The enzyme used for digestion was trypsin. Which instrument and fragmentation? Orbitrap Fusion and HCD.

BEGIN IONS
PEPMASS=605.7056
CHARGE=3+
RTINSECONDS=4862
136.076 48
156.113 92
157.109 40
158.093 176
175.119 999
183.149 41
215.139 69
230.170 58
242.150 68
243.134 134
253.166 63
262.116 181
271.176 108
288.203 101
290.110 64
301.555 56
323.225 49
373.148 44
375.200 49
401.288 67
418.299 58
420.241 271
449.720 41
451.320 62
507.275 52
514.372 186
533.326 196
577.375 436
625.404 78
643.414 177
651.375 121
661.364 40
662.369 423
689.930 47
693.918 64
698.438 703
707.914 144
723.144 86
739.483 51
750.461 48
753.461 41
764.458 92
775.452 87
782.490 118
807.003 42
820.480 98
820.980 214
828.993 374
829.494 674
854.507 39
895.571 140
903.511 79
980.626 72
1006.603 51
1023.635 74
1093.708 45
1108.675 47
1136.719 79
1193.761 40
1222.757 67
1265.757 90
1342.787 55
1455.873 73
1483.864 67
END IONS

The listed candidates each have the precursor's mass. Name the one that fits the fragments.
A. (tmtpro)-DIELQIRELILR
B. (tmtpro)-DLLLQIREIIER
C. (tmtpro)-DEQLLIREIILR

A; (tmtpro)-DIELQIRELILR.

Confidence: 0.99
Peaks accounted for:
| m/z | ion |
|---|---|
| 157.109 | y1-18 |
| 158.093 | y1-17 |
| 175.119 | y1 |
| 215.139 | IE-28 internal |
| 242.150 | LQ internal |
| 243.134 | IE internal |
| 271.176 | y2-17 |
| 288.203 | y2 |
| 401.288 | y3 |
| 420.241 | b1 |
| 514.372 | y4 |
| 533.326 | b2 |
| 577.375 | y9^2 |
| 625.404 | y5-18 |
| 643.414 | y5 |
| 651.375 | b8^2 |
| 662.369 | b3 |
| 689.930 | y11-17^2 |
| 698.438 | y11^2 |
| 707.914 | b9^2 |
| 764.458 | b10^2 |
| 775.452 | b4 |
| 782.490 | y6-17 |
| 895.571 | y7-17 |
| 903.511 | b5 |
| 1023.635 | y8-17 |
| 1136.719 | y9-17 |
| 1265.757 | y10-17 |